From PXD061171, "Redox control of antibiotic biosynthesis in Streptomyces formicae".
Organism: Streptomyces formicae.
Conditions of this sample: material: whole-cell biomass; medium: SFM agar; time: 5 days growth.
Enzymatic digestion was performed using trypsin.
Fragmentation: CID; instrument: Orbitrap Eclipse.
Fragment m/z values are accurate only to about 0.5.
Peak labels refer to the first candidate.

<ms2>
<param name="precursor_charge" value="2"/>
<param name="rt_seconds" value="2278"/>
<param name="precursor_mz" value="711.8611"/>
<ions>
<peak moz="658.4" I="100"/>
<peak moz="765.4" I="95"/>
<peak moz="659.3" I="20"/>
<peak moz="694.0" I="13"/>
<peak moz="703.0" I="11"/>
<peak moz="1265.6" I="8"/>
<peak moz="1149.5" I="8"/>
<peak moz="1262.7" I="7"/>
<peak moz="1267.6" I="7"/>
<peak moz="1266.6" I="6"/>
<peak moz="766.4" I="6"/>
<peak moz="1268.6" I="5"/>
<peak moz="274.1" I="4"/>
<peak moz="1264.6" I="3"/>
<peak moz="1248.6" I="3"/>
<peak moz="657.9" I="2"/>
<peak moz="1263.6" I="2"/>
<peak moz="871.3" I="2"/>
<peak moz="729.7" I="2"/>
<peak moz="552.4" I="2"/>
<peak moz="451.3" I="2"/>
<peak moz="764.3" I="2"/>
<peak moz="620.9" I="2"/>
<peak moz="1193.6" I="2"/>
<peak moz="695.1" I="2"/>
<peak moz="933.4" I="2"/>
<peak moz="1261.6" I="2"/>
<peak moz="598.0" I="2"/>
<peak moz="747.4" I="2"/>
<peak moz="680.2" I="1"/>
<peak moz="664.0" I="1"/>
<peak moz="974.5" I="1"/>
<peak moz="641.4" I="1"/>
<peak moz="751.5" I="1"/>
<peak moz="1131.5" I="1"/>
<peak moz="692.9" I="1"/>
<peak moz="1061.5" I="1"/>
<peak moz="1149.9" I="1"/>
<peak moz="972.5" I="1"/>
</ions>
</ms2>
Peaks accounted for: y2 (274.1), y6 (658.4), y6 13C (659.3), precursor-H2O++ (703.0), b5 (765.4), b5 13C (766.4), b9 (1149.5), b10 (1248.6)
Peptide: [TMTpro]-GSNSDPASEVR, 99%
PTMs: a TMTpro tag on the N-terminus | Calculated mass: 1421.7071 Da | Error: +0.4 ppm | Cleavages seen: 3 of 10 | Protein's organism: Streptomyces formicae | Precursor neutral mass: 1421.708 Da | Order not fixed by the main ion series: G1-D5, P6-E9